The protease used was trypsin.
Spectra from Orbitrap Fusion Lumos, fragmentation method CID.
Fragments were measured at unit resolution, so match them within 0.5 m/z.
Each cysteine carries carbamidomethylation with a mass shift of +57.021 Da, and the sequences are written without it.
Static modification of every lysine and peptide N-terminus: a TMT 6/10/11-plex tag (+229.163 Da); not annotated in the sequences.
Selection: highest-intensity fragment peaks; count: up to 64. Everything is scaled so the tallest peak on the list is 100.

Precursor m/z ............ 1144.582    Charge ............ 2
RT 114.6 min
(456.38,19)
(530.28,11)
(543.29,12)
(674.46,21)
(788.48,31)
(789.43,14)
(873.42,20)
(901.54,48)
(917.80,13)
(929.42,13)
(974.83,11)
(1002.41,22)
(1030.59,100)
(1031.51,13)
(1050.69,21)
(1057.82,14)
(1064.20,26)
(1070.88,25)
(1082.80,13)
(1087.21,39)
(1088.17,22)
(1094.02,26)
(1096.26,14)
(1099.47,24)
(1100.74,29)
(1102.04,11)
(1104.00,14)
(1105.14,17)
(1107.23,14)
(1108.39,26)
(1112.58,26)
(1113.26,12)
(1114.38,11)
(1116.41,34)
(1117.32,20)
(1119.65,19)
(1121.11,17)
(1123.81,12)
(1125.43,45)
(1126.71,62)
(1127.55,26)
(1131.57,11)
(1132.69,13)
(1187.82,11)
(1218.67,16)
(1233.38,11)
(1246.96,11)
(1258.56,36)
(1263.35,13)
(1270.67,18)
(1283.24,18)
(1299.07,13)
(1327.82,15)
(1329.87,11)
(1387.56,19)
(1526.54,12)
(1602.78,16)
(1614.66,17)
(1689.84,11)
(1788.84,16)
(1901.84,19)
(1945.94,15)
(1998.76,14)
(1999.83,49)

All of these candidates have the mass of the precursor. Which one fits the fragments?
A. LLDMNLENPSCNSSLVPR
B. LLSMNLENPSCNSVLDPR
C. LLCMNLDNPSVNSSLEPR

Best fit: B
Matched b and y ions: 4 for A, 15 for B and 6 for C.

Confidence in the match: 99%
Fragment annotation: 456.38 (b(2)), 543.29 (b(3)), 674.46 (b(4)), 788.48 (b(5)), 789.43 (b(5) isotope), 873.42 (y(15)++ or a(6)), 901.54 (b(6)), 1030.59 (b(7)), 1031.51 (b(7) isotope), 1126.71 (b(8)-H2O), 1258.56 (y(11)), 1387.56 (y(12)), 1602.78 (b(12)), 1614.66 (y(14)), 1689.84 (b(13)), 1788.84 (b(14)), 1901.84 (b(15)), 1945.94 (y(17))